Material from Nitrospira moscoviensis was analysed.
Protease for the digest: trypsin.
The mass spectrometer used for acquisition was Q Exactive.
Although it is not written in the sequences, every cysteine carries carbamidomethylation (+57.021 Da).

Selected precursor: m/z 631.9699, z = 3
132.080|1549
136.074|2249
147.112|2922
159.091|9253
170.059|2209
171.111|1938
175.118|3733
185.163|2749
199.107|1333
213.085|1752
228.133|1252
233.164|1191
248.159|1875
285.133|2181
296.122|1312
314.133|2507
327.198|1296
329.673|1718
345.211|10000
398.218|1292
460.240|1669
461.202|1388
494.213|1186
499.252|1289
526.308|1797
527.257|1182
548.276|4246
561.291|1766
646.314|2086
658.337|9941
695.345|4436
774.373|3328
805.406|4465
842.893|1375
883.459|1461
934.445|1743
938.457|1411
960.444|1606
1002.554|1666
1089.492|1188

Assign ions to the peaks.
147.112 y1
248.159 y2
345.211 y3
460.240 y4
561.291 y5
658.337 y6
329.673 y6 2+
805.406 y7
934.445 y8
499.252 b5
646.314 b6
774.373 b7
960.444 b8
1089.492 b9
327.198 y3-H2O
171.111 PT-CO internal
199.107 PT internal
213.085 PD internal
296.122 PTD-H2O internal
314.133 PTD internal
461.202 FPTD internal
159.091 Imm-W

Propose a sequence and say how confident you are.
KPDGTFQWEFPTDPTK
Reliability: 99%

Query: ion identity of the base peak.
mz=345.211; ion=y3; description=the last 3 residues (PTK), charge 1+

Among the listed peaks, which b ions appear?
b5, b6, b7, b8 and b9.

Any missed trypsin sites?
The peptide contains none.